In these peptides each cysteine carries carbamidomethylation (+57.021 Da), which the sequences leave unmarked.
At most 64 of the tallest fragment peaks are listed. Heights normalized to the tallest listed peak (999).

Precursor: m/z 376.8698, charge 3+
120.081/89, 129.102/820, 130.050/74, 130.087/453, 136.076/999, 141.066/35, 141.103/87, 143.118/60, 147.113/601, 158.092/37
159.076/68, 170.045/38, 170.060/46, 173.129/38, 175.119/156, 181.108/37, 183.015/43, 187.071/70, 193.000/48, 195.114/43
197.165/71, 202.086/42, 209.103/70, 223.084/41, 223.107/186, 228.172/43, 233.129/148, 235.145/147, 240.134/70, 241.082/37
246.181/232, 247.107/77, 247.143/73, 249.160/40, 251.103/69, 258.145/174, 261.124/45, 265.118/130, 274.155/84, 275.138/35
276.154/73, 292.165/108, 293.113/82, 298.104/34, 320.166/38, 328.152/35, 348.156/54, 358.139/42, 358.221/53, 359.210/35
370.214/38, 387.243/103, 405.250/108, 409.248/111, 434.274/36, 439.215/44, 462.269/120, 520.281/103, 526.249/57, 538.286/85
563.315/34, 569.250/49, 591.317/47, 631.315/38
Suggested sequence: KYLGEEYVK
Estimated probability: 0.99
Runners-up: -
Modified residues: none; Mass error: +1.1 ppm; Bonds covered: 7 of 8; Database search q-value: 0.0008; Protein: Serotransferrin (TF, P02787); Location: 668-676; Species: Homo sapiens; Termini: one end was not made by the enzyme
Labelled peaks:
ion	m/z
y1-H2O	129.102
y1-NH3	130.087
immonium Y	136.076
y1	147.113
int. GE-CO	159.076
int. GE	187.071
y2-H2O	228.172
y2	246.181
int. EY-CO	265.118
b2-H2O	274.155
b2-NH3	275.138
b2	292.165
int. EY	293.113
b3-H2O	387.243
b3	405.250
y3	409.248
a4	434.274
b4	462.269
y4-H2O	520.281
y4	538.286
a5	563.315
b5	591.317

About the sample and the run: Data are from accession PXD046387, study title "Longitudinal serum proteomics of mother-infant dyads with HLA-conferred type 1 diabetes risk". Material from Homo sapiens was analysed. Sample details: material: serum; clinical group: HLA-conferred type 1 diabetes risk; time: time of delivery. Digestion: trypsin. Spectra from Q Exactive HF, fragmentation method HCD.